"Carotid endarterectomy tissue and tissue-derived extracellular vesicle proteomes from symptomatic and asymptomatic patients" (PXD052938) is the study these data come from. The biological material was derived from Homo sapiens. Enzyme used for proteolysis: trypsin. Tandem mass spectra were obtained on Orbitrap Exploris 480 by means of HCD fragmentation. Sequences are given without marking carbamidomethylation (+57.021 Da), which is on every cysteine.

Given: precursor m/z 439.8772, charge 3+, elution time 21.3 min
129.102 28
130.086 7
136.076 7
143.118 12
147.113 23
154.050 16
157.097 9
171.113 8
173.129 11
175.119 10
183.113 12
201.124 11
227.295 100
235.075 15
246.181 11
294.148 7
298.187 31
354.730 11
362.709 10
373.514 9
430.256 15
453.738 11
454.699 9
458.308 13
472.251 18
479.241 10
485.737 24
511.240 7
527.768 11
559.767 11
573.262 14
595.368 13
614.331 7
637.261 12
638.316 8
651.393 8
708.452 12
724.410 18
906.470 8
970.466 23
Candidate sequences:
- ISM(ox)PDVDLHM(ox)K (fairly confident)
Mass error: -0.5 ppm | Bond coverage: 4 of 10 | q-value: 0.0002 | Protein: Neuroblast differentiation-associated protein AHNAK (AHNAK, Q09666) | Residues: 946-956 | Residues whose order the peaks leave open: I1-S2, P4-H9
Matched peaks:
ion	m/z
y1-H2O	129.102
y1-NH3	130.086
y1	147.113
a2	173.129
b2-H2O	183.113
b2	201.124
y2	294.148
y8-CH4SO^2	453.738
y8^2	485.737
y8-CH4SO	906.470
y8	970.466